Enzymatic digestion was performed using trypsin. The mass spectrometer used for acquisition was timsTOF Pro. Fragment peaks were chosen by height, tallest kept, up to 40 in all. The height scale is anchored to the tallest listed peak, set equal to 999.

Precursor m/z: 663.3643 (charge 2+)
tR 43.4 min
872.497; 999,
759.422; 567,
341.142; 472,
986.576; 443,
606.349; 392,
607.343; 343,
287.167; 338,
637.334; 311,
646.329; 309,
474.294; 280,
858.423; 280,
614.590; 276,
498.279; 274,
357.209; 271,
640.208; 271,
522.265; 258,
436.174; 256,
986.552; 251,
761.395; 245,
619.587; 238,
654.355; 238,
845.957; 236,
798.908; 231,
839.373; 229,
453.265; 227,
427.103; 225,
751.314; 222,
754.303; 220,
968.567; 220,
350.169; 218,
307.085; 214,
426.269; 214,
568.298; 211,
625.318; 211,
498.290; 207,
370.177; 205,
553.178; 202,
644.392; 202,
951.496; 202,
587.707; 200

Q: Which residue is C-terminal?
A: K = lysine.

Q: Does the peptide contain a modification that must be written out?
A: Yes - deamidation on N6.

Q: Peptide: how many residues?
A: Length: 12 residues.

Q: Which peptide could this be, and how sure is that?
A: NPELIN(+0.98)GIVEVK
Estimated confidence: 99%

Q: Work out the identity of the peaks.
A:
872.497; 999 [y8],
759.422; 567 [y7],
341.142; 472 [b3],
986.576; 443 [?],
606.349; 392 [y11^2],
607.343; 343 [?],
287.167; 338 [?],
637.334; 311 [?],
646.329; 309 [?],
474.294; 280 [y4],
858.423; 280 [?],
614.590; 276 [?],
498.279; 274 [?],
357.209; 271 [y3-18],
640.208; 271 [?],
522.265; 258 [?],
436.174; 256 [?],
986.552; 251 [?],
761.395; 245 [?],
619.587; 238 [?],
654.355; 238 [precursor-18^2],
845.957; 236 [?],
798.908; 231 [?],
839.373; 229 [?],
453.265; 227 [PELI internal],
427.103; 225 [?],
751.314; 222 [?],
754.303; 220 [?],
968.567; 220 [y9-17],
350.169; 218 [?],
307.085; 214 [?],
426.269; 214 [?],
568.298; 211 [?],
625.318; 211 [PELIN(+0.98)G internal],
498.290; 207 [?],
370.177; 205 [?],
553.178; 202 [?],
644.392; 202 [y6],
951.496; 202 [b9],
587.707; 200 [?]

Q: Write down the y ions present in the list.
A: y4, y6, y7, y8 and y11.

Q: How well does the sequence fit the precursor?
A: Compared with the calculated m/z (663.3692), the error amounts to -7.4 ppm.

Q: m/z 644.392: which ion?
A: m/z 644.392 is y6: the last 6 residues (GIVEVK), charge 1+.